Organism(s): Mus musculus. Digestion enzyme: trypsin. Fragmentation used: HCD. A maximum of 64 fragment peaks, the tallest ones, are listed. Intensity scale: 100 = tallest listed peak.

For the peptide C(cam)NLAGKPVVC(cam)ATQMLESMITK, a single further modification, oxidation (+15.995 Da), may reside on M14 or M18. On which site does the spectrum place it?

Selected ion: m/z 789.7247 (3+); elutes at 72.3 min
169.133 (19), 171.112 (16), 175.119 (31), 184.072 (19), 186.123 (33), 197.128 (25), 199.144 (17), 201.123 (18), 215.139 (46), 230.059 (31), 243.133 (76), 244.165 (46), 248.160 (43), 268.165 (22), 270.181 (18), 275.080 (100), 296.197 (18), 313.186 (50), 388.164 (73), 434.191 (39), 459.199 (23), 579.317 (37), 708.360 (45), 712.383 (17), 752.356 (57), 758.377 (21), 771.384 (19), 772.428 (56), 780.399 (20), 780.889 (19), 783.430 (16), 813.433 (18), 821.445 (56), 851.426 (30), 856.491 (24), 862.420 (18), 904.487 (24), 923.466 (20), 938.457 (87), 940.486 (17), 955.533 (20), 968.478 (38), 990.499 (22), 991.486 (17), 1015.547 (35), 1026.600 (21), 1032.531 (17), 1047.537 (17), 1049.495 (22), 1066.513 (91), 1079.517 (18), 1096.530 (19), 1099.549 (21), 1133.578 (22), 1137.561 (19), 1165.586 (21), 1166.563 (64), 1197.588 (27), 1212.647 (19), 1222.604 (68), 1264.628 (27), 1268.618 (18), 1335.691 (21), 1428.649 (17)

The site of modification is M14; the peptide is C(cam)NLAGKPVVC(cam)ATQM(ox)LESMITK. ion(s): y5 at 579.317, y6 at 708.360 and y7 at 821.445 | fits: M14 | does not fit: M18.

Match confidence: very strong
Annotation:
mz,ion
275.080,b2
388.164,b3
821.445,y7
708.360,y6
248.160,y2
968.478,y8
579.317,y5
1197.588,y10
459.199,b4
1133.578,y10-CH4SO
990.499,y18++
1099.549,b10
1096.530,y9
1268.618,y11
862.420,y15++
1079.517,y9-NH3
296.197,internal-PVV
1428.649,y12